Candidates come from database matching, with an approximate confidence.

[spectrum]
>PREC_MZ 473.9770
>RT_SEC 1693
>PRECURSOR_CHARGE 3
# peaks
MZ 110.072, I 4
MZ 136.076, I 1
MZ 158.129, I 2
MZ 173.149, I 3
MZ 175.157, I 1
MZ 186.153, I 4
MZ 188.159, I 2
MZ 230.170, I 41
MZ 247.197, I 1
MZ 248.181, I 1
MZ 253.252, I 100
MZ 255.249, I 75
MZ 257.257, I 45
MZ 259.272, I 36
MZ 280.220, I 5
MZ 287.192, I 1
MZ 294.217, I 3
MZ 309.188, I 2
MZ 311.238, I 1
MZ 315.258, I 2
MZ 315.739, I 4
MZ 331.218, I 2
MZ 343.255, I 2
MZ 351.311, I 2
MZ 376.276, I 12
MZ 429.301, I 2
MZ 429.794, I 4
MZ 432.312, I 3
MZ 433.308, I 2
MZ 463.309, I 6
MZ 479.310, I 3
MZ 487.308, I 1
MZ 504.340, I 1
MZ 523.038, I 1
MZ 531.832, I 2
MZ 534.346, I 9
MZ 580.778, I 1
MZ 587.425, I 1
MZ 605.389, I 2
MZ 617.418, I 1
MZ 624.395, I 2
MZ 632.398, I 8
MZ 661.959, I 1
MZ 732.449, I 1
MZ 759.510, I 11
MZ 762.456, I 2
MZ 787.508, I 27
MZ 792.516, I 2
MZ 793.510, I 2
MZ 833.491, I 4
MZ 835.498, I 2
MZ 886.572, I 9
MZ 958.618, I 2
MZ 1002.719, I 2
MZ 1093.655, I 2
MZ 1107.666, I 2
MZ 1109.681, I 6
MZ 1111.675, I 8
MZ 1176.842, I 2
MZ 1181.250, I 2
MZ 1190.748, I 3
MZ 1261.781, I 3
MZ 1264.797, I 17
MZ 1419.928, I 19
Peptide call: (tmt)-K(tmt)AEVASK(tmt) (high)
Molecular formula: C55[13C]12H117N12[15N]3O17
Monoisotopic mass: 1418.9065 Da
Mass error: +1.8 ppm
Intensity explained: 24%
Bond coverage: 6 of 6
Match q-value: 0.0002
Neutral mass: 1418.909 Da
Residues the ladder does not order: none
Fragment assignments: 376.276 [y1]; 463.309 [y2]; 534.346 [y3]; 762.456 [y5]; 833.491 [y6]; 587.425 [b1]; 294.217 [b1++]; 787.508 [b3]; 886.572 [b4]; 479.310 [b5++]; 759.510 [a3]; 230.170 [tag ion]

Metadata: Material from Lathyrus oleraceus subsp. oleraceus was analysed. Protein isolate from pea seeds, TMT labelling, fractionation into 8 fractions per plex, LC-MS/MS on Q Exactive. Sample conditions: material: seed protein isolate. Peptides were generated by digestion with trypsin. Acquisition was done on Q Exactive.